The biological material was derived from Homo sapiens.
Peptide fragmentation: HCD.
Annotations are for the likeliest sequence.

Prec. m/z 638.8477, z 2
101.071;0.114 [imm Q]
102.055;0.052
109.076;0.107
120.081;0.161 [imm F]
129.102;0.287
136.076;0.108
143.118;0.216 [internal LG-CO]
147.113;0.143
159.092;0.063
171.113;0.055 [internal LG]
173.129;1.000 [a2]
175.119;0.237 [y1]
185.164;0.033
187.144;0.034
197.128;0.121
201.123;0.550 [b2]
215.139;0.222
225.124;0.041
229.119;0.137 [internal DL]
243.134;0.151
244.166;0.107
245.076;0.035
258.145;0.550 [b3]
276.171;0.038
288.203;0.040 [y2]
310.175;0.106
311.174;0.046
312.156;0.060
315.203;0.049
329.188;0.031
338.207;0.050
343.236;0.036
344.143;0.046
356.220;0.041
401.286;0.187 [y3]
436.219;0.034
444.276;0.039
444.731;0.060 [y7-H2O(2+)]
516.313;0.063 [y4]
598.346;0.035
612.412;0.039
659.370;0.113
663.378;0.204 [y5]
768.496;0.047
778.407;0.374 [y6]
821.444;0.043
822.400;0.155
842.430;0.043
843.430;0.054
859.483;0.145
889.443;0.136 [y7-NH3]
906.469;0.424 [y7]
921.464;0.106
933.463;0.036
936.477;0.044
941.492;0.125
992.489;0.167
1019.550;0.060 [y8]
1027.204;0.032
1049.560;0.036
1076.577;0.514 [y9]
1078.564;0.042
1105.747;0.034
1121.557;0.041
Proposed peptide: SLGLQDFDLLR, probability 99%
Modified residues: none | Chemical formula: C57H93N15O18 | Precursor error: -1.1 ppm | Bond coverage: 9 of 10 | Protein: Protein kinase C iota type (PRKCI, P41743) | Protein positions: 248-258 | Observed mass: 1275.681 Da
Looks chimeric with: KNEILDEVISLSQVTPK (3+), giving y1 147.113, y2 244.166, y6 659.370, b7 842.430, y8 859.483, b8 941.492